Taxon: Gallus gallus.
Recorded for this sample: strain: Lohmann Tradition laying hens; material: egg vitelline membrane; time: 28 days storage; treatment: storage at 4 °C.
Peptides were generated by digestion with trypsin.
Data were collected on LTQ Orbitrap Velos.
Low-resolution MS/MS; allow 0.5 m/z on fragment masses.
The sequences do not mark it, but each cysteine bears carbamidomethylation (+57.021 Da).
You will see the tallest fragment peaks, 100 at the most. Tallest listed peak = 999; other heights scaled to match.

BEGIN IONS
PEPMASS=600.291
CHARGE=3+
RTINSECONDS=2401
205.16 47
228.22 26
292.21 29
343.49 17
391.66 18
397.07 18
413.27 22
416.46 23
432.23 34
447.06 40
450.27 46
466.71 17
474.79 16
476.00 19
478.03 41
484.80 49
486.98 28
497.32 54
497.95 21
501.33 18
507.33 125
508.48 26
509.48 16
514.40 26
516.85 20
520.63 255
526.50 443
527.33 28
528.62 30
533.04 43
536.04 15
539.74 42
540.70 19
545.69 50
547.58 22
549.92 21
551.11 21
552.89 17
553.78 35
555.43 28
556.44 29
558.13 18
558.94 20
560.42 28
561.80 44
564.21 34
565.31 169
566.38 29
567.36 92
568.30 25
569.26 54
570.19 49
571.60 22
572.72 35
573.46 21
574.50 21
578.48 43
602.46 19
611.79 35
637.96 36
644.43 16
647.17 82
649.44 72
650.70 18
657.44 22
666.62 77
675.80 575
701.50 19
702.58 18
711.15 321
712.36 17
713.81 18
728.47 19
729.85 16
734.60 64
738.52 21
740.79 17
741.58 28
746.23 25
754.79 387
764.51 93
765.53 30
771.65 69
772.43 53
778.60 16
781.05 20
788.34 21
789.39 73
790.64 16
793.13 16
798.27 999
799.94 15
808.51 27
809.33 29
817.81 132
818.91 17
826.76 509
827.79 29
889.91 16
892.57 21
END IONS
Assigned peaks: b2 205.16, b3 292.21, y5 or b6 507.33, y12++ or b13++ 647.17, y7 649.44, y13++ or b14++ 675.80, y14++ 711.15, y15++ 754.79, y8 764.51, y8 isotope 765.53, y16++ 798.27, y17++ 826.76, y9 892.57
Ranking:
1) FGSSAGLWTKDAAGSSEK	99%
PTMs: none
Theoretical neutral mass: 1797.8533 Da
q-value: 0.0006
Precursor neutral mass: 1797.851 Da